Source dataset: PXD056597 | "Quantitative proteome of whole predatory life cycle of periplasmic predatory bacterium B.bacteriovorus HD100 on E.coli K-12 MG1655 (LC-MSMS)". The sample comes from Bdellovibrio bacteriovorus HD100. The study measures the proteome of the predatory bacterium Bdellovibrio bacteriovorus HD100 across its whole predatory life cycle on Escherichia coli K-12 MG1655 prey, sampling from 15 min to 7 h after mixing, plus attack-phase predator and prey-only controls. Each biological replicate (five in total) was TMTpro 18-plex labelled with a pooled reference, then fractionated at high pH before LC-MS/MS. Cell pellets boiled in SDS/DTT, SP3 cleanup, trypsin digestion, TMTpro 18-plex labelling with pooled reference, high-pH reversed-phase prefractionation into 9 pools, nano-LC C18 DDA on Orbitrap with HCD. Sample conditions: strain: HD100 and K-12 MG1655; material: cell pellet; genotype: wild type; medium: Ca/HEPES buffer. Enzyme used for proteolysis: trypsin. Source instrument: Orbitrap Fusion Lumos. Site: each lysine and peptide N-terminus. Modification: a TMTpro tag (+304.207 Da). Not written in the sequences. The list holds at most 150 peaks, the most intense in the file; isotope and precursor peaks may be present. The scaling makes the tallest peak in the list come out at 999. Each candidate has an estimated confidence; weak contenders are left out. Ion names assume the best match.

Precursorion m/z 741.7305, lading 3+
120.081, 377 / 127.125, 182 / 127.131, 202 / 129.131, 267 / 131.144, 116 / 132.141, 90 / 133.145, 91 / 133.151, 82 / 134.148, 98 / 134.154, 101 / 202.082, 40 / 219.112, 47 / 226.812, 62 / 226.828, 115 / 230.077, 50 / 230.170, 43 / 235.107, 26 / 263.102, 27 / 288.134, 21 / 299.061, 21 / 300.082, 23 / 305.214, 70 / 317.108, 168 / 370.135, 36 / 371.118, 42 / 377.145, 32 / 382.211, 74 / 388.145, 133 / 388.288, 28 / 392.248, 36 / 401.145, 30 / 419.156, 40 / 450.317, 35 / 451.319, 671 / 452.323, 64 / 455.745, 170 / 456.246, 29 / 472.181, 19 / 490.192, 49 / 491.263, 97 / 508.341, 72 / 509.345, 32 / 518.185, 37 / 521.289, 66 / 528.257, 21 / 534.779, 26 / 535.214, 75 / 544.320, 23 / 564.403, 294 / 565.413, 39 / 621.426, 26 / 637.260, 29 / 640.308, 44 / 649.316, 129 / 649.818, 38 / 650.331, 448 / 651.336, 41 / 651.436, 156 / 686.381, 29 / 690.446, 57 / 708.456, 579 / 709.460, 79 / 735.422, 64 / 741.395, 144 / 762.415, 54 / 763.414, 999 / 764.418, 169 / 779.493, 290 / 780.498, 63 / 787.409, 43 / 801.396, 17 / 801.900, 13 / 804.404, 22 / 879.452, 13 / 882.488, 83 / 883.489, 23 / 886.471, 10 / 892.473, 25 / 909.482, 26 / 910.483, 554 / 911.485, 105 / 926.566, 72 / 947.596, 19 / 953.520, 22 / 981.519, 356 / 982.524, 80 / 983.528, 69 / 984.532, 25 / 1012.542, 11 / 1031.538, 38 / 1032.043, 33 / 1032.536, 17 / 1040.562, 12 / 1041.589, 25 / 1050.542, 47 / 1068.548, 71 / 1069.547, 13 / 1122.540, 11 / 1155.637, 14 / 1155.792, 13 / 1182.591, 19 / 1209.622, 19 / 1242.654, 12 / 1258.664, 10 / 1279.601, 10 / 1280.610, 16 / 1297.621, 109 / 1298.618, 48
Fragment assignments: 120.081 -> imm F; 127.125 -> reporter ion; 127.131 -> reporter ion; 129.131 -> reporter ion; 131.144 -> reporter ion; 132.141 -> reporter ion; 133.145 -> reporter ion; 133.151 -> reporter ion; 134.148 -> reporter ion; 134.154 -> reporter ion; 202.082 -> int. SN; 219.112 -> int. FA; 230.077 -> int. ND; 235.107 -> int. DF-CO; 263.102 -> int. DF; 305.214 -> whole tag; 317.108 -> int. SND; 377.145 -> int. NDF; 388.145 -> int. ASND; 392.248 -> b1; 451.319 -> y1; 452.323 -> y1 M+1; 521.289 -> b2; 564.403 -> y2; 650.331 -> b3; 651.336 -> b3 M+1; 651.436 -> y3; 690.446 -> y4-H2O; 708.456 -> y4; 709.460 -> y4 M+1; 735.422 -> a4; 763.414 -> b4; 764.418 -> b4 M+1; 779.493 -> y5; 780.498 -> y5 M+1; 882.488 -> a5; 883.489 -> a5 M+1; 892.473 -> b5-H2O; 910.483 -> b5; 911.485 -> b5 M+1; 926.566 -> y6; 953.520 -> a6; 981.519 -> b6; 982.524 -> b6 M+1; 983.528 -> b6 M+2; 984.532 -> b6 M+3; 1040.562 -> a7; 1041.589 -> y7; 1050.542 -> b7-H2O; 1068.548 -> b7; 1069.547 -> b7 M+1; 1155.637 -> y8; 1182.591 -> b8; 1242.654 -> y9; 1279.601 -> b9-H2O; 1280.610 -> b9-H2O M+1; 1297.621 -> b9; 1298.618 -> b9 M+1
Candidates, best first:
1) SEELFASNDFAGSLK	0.99
Mods: only the fixed ones
Chemical formula: C87[13C]14H157N19[15N]4O32
Bonds covered: 14 of 14
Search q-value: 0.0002
Protein: RDD domain-containing protein (Bd1242, Q6MNK7)
Protein positions: 332-346
Species: Bdellovibrio bacteriovorus
Residues the ladder does not order: none